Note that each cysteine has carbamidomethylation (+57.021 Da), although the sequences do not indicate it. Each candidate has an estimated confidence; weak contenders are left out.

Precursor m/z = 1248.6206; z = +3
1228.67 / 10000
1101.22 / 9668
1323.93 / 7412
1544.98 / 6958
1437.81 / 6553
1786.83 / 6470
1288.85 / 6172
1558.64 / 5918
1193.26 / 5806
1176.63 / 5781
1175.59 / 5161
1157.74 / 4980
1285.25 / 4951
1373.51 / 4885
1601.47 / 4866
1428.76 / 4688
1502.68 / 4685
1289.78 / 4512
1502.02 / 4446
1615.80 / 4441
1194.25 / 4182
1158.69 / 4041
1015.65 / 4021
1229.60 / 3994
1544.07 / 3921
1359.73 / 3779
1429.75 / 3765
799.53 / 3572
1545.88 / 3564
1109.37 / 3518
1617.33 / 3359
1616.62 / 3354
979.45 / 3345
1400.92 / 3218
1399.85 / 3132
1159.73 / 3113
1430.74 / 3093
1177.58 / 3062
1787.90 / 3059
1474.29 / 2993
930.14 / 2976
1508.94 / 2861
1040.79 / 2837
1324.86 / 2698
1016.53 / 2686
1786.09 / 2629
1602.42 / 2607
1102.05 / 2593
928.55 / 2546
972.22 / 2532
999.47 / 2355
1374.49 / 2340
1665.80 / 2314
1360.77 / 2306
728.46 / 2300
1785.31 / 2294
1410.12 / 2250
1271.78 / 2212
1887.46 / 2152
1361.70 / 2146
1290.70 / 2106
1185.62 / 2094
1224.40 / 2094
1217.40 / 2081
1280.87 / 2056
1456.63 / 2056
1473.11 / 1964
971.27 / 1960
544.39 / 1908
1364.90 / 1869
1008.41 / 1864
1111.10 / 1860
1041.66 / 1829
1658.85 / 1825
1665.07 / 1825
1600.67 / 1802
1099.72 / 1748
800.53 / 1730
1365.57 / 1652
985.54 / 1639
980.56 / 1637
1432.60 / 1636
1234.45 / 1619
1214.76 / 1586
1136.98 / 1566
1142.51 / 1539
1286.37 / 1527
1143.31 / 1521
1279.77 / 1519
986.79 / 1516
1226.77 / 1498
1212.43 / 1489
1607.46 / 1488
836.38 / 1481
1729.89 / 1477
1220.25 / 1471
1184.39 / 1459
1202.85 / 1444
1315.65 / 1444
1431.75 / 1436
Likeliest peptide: LADDVDLEQVAQETHGHVGADLAALCSEAALQQIR, 90%
Calculated monoisotopic mass: 3742.8221 Da; Bond coverage: 24 of 34; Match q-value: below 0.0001; Stretches of unproven order: L1-D4, E8-Q9, A11-Q12, E13-T14, G16-H17, A30-L31, Q32-I34
Fragment annotation:
  544.39 y4
  728.46 y6
  799.53 y7
  800.53 y7 isotope
  928.55 y8
  930.14 b17++
  979.45 b18++
  999.47 b9
  1008.41 b19++
  1015.65 y9
  1016.53 y9 isotope
  1040.79 y20++
  1101.22 b21++
  1109.37 y21++
  1157.74 b22++
  1175.59 y10
  1184.39 b23-H2O++
  1193.26 b23++
  1224.40 y23++
  1228.67 b24++
  1271.78 y11-NH3
  1285.25 b25++
  1288.85 y11
  1289.78 y11 isotope
  1323.93 y25++
  1359.73 y12
  1360.77 y12 isotope
  1365.57 b26++
  1373.51 y26++
  1502.02 y28++
  1508.94 b29++
  1544.07 y14
  1558.64 y29++
  1615.80 y30++
  1658.85 y15
  1665.80 y31++
  1729.89 y16
  1785.31 b34++
  1786.83 y17
  1787.90 y17 isotope

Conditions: The sample was sourced from Magallana gigas. Sample conditions: material: gill mitochondria; extract: phosphoprotein-enriched mitochondrial proteins. The peptides result from digestion with trypsin. Fragment m/z values are accurate only to about 0.5.